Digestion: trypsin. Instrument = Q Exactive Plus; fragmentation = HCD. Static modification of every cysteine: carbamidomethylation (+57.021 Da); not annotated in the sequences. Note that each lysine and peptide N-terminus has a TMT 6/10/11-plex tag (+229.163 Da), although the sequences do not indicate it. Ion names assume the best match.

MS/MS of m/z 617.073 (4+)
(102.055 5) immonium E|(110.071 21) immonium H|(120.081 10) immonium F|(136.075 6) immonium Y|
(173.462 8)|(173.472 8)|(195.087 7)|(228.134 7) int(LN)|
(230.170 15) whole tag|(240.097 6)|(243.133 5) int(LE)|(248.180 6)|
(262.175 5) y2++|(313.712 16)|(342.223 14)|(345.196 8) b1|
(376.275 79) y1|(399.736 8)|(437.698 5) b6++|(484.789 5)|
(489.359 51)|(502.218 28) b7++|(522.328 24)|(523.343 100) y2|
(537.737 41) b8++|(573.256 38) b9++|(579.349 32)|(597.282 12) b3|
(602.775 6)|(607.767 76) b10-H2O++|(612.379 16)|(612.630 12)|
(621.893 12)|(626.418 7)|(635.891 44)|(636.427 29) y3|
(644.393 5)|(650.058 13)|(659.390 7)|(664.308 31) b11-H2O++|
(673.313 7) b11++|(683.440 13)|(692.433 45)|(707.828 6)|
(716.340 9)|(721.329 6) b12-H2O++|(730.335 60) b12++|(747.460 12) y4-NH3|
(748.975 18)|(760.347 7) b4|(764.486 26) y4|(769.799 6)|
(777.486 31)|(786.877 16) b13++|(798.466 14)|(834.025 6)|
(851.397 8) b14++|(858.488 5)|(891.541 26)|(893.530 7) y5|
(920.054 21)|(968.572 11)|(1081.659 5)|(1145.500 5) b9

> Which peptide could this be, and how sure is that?
N(deam)DHYGGEAASLNLEQLFK
Confidence: 99%